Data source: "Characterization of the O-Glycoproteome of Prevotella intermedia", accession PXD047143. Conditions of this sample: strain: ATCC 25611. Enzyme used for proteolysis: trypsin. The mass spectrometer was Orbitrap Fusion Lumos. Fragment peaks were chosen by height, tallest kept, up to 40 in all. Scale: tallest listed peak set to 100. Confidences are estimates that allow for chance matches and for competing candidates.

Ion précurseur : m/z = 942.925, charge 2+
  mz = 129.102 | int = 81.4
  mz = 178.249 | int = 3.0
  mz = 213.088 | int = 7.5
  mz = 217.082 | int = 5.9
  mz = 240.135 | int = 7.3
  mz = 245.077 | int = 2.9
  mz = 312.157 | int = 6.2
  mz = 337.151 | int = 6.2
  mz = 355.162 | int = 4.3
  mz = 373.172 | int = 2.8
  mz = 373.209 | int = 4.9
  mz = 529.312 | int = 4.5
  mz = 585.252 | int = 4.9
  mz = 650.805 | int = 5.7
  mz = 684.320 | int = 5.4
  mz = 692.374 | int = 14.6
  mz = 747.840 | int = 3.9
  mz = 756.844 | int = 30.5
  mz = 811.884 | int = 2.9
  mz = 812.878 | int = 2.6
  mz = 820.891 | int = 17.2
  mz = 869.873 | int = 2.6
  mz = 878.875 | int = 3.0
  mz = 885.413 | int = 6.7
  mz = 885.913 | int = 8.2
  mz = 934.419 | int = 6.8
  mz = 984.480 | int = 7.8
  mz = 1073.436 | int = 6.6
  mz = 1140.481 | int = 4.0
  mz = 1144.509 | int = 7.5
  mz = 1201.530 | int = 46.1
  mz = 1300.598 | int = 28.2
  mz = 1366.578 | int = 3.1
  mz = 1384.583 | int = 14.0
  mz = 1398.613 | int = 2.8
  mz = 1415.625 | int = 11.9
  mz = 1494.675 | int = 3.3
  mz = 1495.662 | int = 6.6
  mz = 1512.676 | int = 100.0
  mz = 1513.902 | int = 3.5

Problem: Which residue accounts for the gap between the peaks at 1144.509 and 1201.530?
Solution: Gap 57.021: glycine (G), residue mass 57.021.

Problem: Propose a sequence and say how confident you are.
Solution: DEKPDVGC(cam)YEYRPEK
Estimated confidence: confident

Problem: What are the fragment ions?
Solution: 373.209 y3, 529.312 y4, 692.374 y5, 984.480 y7, 1144.509 y8, 1201.530 y9, 1300.598 y10, 650.805 y10^2, 1415.625 y11, 1512.676 y12, 756.844 y12^2, 820.891 y13^2, 885.413 y14^2, 245.077 b2, 373.172 b3, 585.252 b5, 684.320 b6, 869.873 b14^2, 129.102 y1-18, 1398.613 y11-17, 1494.675 y12-18, 1495.662 y12-17, 747.840 y12-18^2, 811.884 y13-18^2, 355.162 b3-18, 217.082 a2, 934.419 parent-17^2, 213.088 internal PD, 312.157 internal PDV, 885.913 y14^2 isotope

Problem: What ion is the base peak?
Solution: Ion y12 is the peak at m/z 1512.676: the last 12 residues (PDVGCYEYRPEK), charge 1+.

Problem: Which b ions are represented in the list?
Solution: b2, b3, b5, b6 and b14.